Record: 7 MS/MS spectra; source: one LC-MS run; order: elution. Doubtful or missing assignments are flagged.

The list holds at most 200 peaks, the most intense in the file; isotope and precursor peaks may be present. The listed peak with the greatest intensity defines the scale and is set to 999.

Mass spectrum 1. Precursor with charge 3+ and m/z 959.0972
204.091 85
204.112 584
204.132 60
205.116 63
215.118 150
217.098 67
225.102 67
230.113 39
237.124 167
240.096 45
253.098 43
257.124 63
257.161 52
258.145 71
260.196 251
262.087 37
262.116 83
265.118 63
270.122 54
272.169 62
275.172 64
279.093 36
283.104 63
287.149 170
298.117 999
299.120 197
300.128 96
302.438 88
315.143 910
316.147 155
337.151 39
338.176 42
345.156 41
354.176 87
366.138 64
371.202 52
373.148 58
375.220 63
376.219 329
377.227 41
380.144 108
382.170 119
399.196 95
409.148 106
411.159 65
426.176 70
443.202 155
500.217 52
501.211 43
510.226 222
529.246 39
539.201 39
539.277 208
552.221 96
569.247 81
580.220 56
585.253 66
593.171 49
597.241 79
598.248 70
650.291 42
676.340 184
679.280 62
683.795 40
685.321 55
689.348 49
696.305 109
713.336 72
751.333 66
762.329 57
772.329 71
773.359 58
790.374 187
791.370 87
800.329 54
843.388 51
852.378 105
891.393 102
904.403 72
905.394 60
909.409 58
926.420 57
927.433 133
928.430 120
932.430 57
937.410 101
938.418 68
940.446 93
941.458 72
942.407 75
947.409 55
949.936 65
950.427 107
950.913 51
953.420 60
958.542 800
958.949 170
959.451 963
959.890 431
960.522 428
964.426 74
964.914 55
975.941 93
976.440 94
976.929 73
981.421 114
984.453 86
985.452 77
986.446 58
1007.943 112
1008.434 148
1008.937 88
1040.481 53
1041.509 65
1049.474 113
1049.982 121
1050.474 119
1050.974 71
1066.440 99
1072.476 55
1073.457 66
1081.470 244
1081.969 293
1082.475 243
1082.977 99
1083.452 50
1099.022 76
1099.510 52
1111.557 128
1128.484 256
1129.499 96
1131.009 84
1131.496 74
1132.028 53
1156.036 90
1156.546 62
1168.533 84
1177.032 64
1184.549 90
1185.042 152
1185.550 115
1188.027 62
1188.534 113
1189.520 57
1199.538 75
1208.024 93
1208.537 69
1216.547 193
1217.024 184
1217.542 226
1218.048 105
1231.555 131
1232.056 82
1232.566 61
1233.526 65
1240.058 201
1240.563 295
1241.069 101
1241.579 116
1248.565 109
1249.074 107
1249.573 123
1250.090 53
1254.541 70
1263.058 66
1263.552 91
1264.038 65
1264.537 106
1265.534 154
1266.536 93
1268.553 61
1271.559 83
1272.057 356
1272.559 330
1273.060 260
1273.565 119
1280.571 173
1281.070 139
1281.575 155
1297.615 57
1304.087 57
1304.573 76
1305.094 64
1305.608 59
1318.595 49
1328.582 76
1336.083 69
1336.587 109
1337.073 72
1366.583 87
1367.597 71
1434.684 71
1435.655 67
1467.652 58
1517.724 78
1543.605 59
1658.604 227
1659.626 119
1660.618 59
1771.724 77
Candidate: WQEGNVFSC(+57.02)SVM(+15.99)H(+57.02)EALHNHYTQK (60%); else WQEGNVFSC(+57.02)SVM(+15.99)HE(+57.02)ALHNHYTQK (10%)
Labelled peaks for the leading candidate: 275.172 y2 | 376.219 y3 | 539.277 y4 | 676.340 y5 | 790.374 y6 | 927.433 y7 | 1111.557 y9 | 1434.684 y11 | 964.426 y15++ | 1007.943 y16++ | 1081.470 y17++ | 1131.009 y18++ | 1188.027 y19++ | 1216.547 y20++ | 315.143 b2 | 501.211 b4 | 257.161 y2-H2O | 258.145 y2-NH3 | 773.359 y6-NH3 | 1517.724 y12-CH4SO | 932.430 y15-CH4SO++ | 975.941 y16-CH4SO++ | 1049.474 y17-CH4SO++ | 1072.476 y17-H2O++ | 1156.036 y19-CH4SO++ | 1184.549 y20-CH4SO++ | 1208.024 y20-NH3++ | 1272.057 y21-H2O++ | 1336.083 y22-H2O++ | 298.117 b2-NH3 | 426.176 b3-H2O | 597.241 b5-H2O | 696.305 b6-H2O | 843.388 b7-H2O | 287.149 a2 | 953.420 p-NH3+++ | 299.120 b2-NH3 iso1 | 316.147 b2 iso1 | 791.370 y6 iso1 | 928.430 y7 iso1 | 976.440 y16-CH4SO++ iso1 | 1049.982 y17-CH4SO++ iso1 | 1050.474 y17-CH4SO++ iso2 | 1050.974 y17-CH4SO++ iso3 | 1081.969 y17++ iso1 | 1082.475 y17++ iso2 | 1082.977 y17++ iso3 | 1156.546 y19-CH4SO++ iso1 | 1185.042 y20-CH4SO++ iso1 | 1185.550 y20-CH4SO++ iso2 | 1188.534 y19++ iso1 | 1272.559 y21-H2O++ iso1 | 1273.060 y21-H2O++ iso2 | 1273.565 y21-H2O++ iso3 | 1336.587 y22-H2O++ iso1

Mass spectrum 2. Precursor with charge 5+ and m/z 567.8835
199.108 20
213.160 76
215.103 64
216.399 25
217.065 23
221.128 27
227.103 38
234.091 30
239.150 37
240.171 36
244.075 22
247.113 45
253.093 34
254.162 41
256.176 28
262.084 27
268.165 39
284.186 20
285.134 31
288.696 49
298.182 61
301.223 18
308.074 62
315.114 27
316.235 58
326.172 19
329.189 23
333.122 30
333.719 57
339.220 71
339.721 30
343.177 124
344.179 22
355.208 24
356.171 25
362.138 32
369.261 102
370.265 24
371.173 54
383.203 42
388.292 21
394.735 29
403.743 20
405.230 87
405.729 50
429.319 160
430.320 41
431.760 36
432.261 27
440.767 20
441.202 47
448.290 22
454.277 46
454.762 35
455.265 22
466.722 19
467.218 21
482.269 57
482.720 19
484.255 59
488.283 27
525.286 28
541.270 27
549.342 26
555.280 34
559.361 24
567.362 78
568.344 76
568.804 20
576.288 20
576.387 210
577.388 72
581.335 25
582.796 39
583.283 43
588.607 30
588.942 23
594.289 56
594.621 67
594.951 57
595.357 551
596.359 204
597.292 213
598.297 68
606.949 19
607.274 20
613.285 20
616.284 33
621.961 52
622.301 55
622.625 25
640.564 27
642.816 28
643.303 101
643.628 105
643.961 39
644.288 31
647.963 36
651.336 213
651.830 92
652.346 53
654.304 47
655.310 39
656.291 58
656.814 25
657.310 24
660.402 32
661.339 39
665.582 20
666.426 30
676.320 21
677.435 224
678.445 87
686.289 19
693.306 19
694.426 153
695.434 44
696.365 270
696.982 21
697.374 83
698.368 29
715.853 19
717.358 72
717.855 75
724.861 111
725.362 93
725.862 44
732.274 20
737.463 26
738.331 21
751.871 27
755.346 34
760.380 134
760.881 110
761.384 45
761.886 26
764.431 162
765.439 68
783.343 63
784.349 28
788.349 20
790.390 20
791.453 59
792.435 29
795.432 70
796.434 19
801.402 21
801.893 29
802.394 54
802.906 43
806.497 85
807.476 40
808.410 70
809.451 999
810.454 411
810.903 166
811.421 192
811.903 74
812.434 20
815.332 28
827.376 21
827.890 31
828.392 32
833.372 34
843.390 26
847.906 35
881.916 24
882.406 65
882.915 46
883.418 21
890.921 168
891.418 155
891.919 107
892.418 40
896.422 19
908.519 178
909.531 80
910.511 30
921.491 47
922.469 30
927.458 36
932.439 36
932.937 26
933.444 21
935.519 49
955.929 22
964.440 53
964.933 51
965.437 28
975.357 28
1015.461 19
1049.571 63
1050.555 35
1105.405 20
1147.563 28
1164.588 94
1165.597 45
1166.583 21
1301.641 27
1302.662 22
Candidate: LVRPEVDVMC(+57.02)TAFH(+57.02)DNEETFLKK (15%); else LVRPEVDVMC(+57.02)TAFHDNEETFLK(+57.02)K (10%)
Labelled peaks for the leading candidate: 388.292 y3 | 964.440 y15++ | 676.320 y16+++ | 213.160 b2 | 369.261 b3 | 595.357 b5 | 298.182 b5++ | 694.426 b6 | 809.451 b7 | 405.230 b7++ | 908.519 b8 | 454.762 b8++ | 955.929 y15-NH3++ | 847.906 b14-H2O++ | 567.362 a5 | 666.426 a6 | 315.114 C(+57.02)TA-H2O internal | 326.172 PEV internal | 333.122 C(+57.02)TA internal | 383.203 RPE internal | 482.269 VRPE internal | 370.265 b3 iso1 | 405.729 b7++ iso1 | 455.265 b8++ iso1 | 596.359 b5 iso1 | 695.434 b6 iso1 | 810.454 b7 iso1 | 909.531 b8 iso1 | 964.933 y15++ iso1 | 965.437 y15++ iso2

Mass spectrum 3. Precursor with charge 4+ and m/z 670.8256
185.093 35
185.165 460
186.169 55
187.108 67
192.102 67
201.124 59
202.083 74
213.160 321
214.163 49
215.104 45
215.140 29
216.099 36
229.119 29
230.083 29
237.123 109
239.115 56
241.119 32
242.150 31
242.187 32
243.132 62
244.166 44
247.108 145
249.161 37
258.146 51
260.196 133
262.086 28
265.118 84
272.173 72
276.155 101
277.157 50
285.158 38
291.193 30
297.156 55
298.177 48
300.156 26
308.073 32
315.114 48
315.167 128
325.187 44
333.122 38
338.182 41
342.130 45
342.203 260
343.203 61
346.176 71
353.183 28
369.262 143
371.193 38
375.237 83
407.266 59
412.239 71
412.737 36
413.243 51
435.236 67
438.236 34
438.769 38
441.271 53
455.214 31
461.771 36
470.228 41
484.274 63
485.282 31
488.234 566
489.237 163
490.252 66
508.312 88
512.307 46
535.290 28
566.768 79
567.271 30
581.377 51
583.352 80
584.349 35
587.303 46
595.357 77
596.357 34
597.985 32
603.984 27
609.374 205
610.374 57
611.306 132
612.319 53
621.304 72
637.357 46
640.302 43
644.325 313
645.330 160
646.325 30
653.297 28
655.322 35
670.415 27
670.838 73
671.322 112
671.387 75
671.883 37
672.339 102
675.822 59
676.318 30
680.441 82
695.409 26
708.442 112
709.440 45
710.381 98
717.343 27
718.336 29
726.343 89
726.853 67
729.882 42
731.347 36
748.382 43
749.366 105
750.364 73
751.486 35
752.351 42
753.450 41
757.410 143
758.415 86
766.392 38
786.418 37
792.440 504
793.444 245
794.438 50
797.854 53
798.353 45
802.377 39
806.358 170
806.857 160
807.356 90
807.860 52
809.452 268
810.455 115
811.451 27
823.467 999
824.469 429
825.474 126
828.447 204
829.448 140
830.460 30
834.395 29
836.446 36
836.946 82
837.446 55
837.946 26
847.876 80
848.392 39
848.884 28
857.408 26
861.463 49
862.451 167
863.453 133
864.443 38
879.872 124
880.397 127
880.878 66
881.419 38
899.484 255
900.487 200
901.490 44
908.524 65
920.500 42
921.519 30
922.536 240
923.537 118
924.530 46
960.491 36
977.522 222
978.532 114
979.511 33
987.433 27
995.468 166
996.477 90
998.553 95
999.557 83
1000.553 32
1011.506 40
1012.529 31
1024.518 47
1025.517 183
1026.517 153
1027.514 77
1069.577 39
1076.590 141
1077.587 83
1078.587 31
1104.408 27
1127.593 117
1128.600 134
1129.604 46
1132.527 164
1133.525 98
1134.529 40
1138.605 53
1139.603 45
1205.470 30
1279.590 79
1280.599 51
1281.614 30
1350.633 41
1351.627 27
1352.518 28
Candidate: LVRPE(+14.02)VDVM(+15.99)C(+57.02)TAFHDNEETFLK (80%)
Labelled peaks: 260.196 y2 | 407.266 y3 | 508.312 y4 | 637.357 y5 | 766.392 y6 | 995.468 y8 | 1132.527 y9 | 566.768 y9++ | 1279.590 y10 | 640.302 y10++ | 1350.633 y11 | 675.822 y11++ | 726.343 y12++ | 806.358 y13++ | 879.872 y14++ | 213.160 b2 | 369.262 b3 | 609.374 b5 | 708.442 b6 | 823.467 b7 | 412.239 b7++ | 922.536 b8 | 461.771 b8++ | 1069.577 b9 | 535.290 b9++ | 242.187 y2-H2O | 748.382 y6-H2O | 749.366 y6-NH3 | 717.343 y12-H2O++ | 797.854 y13-NH3++ | 847.876 y14-CH4SO++ | 185.165 a2 | 581.377 a5 | 680.441 a6 | 315.114 C(+57.02)TA-H2O internal | 333.122 C(+57.02)TA internal | 455.214 PE(+14.02)VD internal | 186.169 a2 iso1 | 214.163 b2 iso1 | 412.737 b7++ iso1 | 567.271 y9++ iso1 | 610.374 b5 iso1 | 676.318 y11++ iso1 | 709.440 b6 iso1 | 750.364 y6-NH3 iso1 | 798.353 y13-NH3++ iso1 | 806.857 y13++ iso1 | 807.356 y13++ iso2 | 807.860 y13++ iso3 | 824.469 b7 iso1 | 825.474 b7 iso2 | 923.537 b8 iso1 | 996.477 y8 iso1 | 1133.525 y9 iso1 | 1134.529 y9 iso2 | 1280.599 y10 iso1 | 1351.627 y11 iso1

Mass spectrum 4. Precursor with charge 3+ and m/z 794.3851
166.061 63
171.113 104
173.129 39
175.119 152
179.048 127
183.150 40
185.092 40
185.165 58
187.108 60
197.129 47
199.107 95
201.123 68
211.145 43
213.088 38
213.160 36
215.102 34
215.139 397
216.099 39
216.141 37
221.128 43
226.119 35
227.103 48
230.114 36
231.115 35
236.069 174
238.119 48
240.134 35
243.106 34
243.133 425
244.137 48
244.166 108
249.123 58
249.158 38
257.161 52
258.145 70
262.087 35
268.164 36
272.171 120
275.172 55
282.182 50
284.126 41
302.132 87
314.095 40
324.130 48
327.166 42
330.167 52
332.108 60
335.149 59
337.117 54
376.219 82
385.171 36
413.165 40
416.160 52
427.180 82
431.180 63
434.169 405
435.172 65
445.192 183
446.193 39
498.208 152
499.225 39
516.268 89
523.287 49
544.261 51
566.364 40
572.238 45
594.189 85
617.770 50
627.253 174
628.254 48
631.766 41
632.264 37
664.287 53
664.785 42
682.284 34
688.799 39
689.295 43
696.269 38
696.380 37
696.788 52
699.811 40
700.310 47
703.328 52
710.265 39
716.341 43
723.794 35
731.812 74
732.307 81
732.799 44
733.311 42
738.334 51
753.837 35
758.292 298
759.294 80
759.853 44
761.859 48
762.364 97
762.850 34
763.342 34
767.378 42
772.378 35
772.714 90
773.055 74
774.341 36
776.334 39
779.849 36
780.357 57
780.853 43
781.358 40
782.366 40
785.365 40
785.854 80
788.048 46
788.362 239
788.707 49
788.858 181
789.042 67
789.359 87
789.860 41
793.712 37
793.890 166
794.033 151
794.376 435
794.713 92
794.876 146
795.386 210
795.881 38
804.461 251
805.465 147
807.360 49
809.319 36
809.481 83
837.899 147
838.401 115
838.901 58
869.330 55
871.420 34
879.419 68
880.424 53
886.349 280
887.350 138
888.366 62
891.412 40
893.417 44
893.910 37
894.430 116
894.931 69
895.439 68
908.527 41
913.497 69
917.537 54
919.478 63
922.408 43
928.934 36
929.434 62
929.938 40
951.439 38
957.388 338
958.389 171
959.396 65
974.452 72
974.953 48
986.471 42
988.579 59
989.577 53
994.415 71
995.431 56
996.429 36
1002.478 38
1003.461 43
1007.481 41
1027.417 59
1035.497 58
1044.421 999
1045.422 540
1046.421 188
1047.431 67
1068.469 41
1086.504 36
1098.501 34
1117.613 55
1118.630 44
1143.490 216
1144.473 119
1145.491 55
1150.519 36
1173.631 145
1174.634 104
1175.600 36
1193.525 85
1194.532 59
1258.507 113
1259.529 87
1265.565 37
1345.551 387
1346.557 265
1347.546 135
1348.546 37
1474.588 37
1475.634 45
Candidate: K(+27.99)GDTFSC(+57.02)M(+15.99)VGHEALPLAFTQK (20%); else KGDTFS(+27.99)C(+57.02)M(+15.99)VGHEALPLAFTQK (10%); else (+27.99)-KGDTFSC(+57.02)M(+15.99)VGHEALPLAFTQK (5%)
Labelled peaks for the leading candidate: 275.172 y2 | 376.219 y3 | 523.287 y4 | 804.461 y7 | 917.537 y8 | 988.579 y9 | 1117.613 y10 | 664.287 b6 | 732.799 b13++ | 1003.461 b18++ | 257.161 y2-H2O | 258.145 y2-NH3 | 894.430 y16-NH3++ | 413.165 b4-NH3 | 723.794 b13-H2O++ | 788.707 p-NH3+++ | 794.376 p+++ | 789.042 p-NH3+++ iso1 | 794.713 p+++ iso1 | 805.465 y7 iso1 | 894.931 y16-NH3++ iso1 | 895.439 y16-NH3++ iso2 | 989.577 y9 iso1

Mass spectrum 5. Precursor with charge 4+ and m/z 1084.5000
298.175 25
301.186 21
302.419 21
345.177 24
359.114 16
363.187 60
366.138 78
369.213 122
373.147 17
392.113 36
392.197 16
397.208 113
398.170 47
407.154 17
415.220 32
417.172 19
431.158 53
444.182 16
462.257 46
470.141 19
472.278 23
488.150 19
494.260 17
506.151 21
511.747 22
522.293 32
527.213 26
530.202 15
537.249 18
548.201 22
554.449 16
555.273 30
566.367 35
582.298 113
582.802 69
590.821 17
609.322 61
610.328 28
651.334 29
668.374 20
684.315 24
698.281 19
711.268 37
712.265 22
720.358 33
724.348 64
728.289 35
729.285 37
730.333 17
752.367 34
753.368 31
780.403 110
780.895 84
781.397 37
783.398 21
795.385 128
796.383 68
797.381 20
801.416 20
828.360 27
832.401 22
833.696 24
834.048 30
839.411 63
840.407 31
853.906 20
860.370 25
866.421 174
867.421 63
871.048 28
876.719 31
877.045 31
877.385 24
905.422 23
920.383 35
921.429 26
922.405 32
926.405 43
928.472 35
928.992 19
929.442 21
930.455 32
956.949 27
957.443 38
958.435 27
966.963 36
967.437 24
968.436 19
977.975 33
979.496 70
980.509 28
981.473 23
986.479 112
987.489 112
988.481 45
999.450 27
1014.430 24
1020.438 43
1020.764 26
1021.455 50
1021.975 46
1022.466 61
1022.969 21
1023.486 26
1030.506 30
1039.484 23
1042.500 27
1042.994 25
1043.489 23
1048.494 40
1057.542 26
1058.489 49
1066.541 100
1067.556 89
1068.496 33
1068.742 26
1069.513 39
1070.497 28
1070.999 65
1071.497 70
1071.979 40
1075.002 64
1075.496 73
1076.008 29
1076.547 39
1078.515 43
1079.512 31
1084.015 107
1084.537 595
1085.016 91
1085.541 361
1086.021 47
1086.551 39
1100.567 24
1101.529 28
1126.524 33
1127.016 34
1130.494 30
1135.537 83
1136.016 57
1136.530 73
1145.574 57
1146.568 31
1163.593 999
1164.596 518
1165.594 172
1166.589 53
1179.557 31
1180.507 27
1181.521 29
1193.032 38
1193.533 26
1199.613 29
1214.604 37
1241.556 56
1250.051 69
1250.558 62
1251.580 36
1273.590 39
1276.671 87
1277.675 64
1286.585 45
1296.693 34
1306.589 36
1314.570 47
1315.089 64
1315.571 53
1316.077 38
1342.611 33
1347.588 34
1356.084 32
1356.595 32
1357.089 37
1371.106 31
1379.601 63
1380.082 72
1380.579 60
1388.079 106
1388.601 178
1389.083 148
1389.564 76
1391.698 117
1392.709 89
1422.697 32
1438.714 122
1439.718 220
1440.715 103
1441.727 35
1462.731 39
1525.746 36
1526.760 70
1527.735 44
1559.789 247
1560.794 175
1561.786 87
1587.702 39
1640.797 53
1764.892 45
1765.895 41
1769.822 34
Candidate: EC(+57.02)C(+57.02)EK(+58.01)PLLEKSHC(+57.02)IAEVENDEM(+15.99)PADLPSLAADFVESK (20%); else EC(+57.02)C(+57.02)EKPLLEK(+58.01)SHC(+57.02)IAEVENDEM(+15.99)PADLPSLAADFVESK (15%)
Labelled peaks for the leading candidate: 363.187 y3 | 462.257 y4 | 609.322 y5 | 724.348 y6 | 795.385 y7 | 866.421 y8 | 979.496 y9 | 1066.541 y10 | 1163.593 y11 | 582.298 y11++ | 1276.671 y12 | 1391.698 y13 | 1462.731 y14 | 1559.789 y15 | 780.403 y15++ | 853.906 y16++ | 957.443 b15++ | 1136.016 b18++ | 1193.032 b19++ | 1315.089 b21++ | 1388.601 b22++ | 1020.438 b25+++ | 345.177 y3-H2O | 1145.574 y11-H2O | 966.963 y18-H2O++ | 967.437 y18-NH3++ | 1241.556 b20-H2O++ | 1379.601 b22-H2O++ | 1380.082 b22-NH3++ | 1068.496 p-CH4SO++++ | 298.175 LPS internal | 369.213 PSLA internal | 392.113 DEM(+15.99) internal | 397.208 PADL internal | 431.158 M(+15.99)PAD internal | 494.260 PADLP internal | 506.151 NDEM(+15.99) internal | 555.273 PSLAAD internal | 582.802 y11++ iso1 | 610.328 y5 iso1 | 796.383 y7 iso1 | 797.381 y7 iso2 | 867.421 y8 iso1 | 1020.764 b25+++ iso1 | 1068.742 p-CH4SO++++ iso1 | 1146.568 y11-H2O iso1 | 1164.596 y11 iso1 | 1165.594 y11 iso2 | 1166.589 y11 iso3 | 1193.533 b19++ iso1 | 1277.675 y12 iso1 | 1380.579 b22-NH3++ iso1 | 1392.709 y13 iso1 | 1560.794 y15 iso1 | 1561.786 y15 iso2

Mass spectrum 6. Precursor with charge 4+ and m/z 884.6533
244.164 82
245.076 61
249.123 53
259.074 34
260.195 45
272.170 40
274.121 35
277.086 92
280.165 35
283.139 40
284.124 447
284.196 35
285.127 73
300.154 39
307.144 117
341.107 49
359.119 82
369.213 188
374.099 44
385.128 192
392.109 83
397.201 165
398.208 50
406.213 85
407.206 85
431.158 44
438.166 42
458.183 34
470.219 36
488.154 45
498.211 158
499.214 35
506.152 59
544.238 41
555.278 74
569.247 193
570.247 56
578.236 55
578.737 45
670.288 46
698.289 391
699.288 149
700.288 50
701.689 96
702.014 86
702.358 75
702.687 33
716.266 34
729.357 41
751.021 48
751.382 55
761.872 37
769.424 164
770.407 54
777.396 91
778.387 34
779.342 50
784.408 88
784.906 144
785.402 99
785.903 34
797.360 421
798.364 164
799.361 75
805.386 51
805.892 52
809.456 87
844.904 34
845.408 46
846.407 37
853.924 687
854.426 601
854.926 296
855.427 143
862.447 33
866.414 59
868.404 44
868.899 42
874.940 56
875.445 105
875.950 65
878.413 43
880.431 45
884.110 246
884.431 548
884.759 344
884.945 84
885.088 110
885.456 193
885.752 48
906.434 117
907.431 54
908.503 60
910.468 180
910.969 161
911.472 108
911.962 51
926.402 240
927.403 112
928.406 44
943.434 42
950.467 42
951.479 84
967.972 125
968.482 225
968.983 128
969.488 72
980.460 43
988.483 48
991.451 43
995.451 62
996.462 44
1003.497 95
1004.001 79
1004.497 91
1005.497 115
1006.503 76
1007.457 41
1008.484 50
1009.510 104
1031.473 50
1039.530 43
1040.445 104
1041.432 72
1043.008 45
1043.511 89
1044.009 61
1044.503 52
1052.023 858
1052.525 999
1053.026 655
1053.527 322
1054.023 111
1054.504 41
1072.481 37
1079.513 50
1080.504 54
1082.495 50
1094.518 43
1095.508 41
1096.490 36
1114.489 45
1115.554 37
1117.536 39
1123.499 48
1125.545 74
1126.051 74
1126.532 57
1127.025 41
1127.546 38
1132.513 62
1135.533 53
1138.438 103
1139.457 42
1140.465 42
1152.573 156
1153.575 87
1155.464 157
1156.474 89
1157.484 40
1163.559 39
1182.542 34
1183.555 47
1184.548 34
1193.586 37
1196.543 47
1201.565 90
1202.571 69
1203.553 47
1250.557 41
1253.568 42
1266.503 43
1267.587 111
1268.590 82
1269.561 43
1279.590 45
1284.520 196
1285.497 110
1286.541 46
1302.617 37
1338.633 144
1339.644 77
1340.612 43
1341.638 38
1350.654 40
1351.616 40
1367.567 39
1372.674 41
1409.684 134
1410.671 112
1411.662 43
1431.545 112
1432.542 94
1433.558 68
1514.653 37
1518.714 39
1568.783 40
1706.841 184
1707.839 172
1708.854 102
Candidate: SHC(+57.02)IAEVENDEM(+15.99)PADLPSLAADFVESK(+43.01)DVC(+57.02)K (35%)
Labelled peaks: 307.144 y2 | 406.213 y3 | 1269.561 y10 | 1340.612 y11 | 702.358 y19+++ | 1126.532 y20++ | 385.128 b3 | 498.211 b4 | 569.247 b5 | 698.289 b6 | 797.360 b7 | 926.402 b8 | 1040.445 b9 | 1155.464 b10 | 578.236 b10++ | 1284.520 b11 | 1431.545 b12 | 716.266 b12++ | 1117.536 y20-H2O++ | 1182.542 y21-NH3++ | 779.342 b7-H2O | 1138.438 b10-NH3 | 1266.503 b11-H2O | 470.219 a4 | 284.124 PAD internal | 300.154 AEV internal | 341.107 END-H2O internal | 359.119 END internal | 369.213 PSLA internal | 374.099 DEM(+15.99)-H2O internal | 392.109 DEM(+15.99) internal | 431.158 M(+15.99)PAD internal | 506.152 NDEM(+15.99) internal | 555.278 PSLAAD internal | 285.127 PAD internal iso1 | 499.214 b4 iso1 | 570.247 b5 iso1 | 578.737 b10++ iso1 | 699.288 b6 iso1 | 700.288 b6 iso2 | 702.687 y19+++ iso1 | 798.364 b7 iso1 | 799.361 b7 iso2 | 927.403 b8 iso1 | 928.406 b8 iso2 | 1127.025 y20++ iso1 | 1156.474 b10 iso1 | 1157.484 b10 iso2 | 1432.542 b12 iso1

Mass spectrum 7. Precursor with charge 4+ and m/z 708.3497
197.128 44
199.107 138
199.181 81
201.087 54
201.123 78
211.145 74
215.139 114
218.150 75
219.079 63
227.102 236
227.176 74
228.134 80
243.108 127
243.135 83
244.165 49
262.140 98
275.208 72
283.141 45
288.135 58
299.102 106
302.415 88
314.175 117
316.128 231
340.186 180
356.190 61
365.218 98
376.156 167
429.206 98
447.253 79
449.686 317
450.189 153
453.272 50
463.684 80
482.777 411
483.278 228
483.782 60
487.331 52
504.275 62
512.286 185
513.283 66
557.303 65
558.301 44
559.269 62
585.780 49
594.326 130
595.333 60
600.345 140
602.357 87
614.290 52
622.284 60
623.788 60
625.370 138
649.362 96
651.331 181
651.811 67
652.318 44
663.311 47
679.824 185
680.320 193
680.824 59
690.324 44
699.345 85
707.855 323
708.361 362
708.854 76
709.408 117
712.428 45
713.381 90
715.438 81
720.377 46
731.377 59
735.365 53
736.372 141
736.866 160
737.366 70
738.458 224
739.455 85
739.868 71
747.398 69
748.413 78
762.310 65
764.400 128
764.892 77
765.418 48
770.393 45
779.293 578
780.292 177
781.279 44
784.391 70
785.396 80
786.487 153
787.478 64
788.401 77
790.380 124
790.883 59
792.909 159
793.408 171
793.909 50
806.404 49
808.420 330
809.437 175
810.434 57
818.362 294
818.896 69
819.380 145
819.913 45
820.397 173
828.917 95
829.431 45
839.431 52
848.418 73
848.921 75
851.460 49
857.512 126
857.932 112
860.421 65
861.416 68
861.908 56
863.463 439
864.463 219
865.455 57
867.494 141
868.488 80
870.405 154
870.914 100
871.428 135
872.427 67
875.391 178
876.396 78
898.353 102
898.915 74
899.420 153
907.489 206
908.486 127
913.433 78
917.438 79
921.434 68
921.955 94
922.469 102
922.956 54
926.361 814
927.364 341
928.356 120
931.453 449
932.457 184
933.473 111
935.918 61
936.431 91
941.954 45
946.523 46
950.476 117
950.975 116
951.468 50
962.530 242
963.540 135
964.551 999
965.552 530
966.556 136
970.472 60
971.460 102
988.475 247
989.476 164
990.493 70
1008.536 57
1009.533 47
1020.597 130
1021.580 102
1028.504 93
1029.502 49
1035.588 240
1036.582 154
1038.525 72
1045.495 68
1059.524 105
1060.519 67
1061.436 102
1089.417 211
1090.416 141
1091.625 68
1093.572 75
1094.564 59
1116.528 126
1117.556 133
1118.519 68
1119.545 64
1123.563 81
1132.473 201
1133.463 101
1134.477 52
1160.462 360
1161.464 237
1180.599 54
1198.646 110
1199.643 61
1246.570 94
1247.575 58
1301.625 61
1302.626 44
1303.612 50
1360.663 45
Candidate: SMGGKEDLIWELLNQAQEH(+57.02)FGKDK (70%)
Labelled peaks: 262.140 y2 | 447.253 y4 | 594.326 y5 | 788.401 y6 | 917.438 y7 | 1045.495 y8 | 1116.528 y9 | 679.824 y11++ | 736.372 y12++ | 792.909 y13++ | 950.476 y15++ | 871.428 y22+++ | 219.079 b2 | 818.362 b8 | 931.453 b9 | 1117.556 b10 | 559.269 b10++ | 1246.570 b11 | 623.788 b11++ | 680.320 b12++ | 736.866 b13++ | 857.932 b15++ | 770.393 y6-H2O | 899.420 y7-H2O | 614.290 y10-NH3++ | 784.391 y13-NH3++ | 848.418 y14-H2O++ | 941.954 y15-NH3++ | 913.433 b9-H2O | 785.396 b14-NH3++ | 595.333 y5 iso1 | 680.824 b12++ iso1 | 737.366 b13++ iso1 | 793.408 y13++ iso1 | 793.909 y13++ iso2 | 848.921 y14-H2O++ iso1 | 932.457 b9 iso1 | 950.975 y15++ iso1 | 1247.575 b11 iso1

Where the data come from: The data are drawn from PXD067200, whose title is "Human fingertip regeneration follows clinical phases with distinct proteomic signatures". The sample under study is from Homo sapiens. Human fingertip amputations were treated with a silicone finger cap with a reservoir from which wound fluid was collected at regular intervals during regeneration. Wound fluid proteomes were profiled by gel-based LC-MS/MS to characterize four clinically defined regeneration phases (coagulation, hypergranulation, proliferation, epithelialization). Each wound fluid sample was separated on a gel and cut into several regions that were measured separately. Experimental condition: material: wound fluid; clinical group: fingertip amputation wound; treatment: silicone finger cap. Proteins were digested with trypsin. Instrument for these spectra: Q Exactive HF.